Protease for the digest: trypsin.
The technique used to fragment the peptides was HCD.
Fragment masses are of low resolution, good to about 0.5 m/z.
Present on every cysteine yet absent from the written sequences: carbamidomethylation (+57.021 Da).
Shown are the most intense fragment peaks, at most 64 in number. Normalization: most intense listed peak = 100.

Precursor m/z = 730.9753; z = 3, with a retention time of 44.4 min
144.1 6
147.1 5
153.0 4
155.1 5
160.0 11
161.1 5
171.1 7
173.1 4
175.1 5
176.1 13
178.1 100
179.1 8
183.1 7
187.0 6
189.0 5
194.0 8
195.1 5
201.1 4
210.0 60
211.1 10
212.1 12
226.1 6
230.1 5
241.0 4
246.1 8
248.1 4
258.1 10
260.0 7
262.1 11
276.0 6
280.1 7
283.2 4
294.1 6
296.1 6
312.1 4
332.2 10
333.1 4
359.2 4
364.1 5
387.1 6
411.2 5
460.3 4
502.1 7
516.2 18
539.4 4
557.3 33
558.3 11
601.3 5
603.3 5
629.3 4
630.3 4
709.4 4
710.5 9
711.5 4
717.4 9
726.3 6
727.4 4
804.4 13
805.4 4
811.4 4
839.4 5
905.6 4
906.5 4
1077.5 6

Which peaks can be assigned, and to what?
147.1 = y1, 332.2 = y3, 460.3 = y4, 557.3 = y5, 717.4 = y6, 359.2 = y6²⁺, 804.4 = y7, 905.6 = y8, 1077.5 = y10, 726.3 = b6, 839.4 = b7, 258.1 = y2-NH3, 183.1 = a2, 558.3 = y5 M+1, 727.4 = b6 M+1, 805.4 = y7 M+1

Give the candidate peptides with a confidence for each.
1. PLPCEELCDGDTSCPQGQK, 99%

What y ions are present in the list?
y1, y3, y4, y5, y6, y7, y8 and y10.

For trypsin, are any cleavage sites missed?
It has none.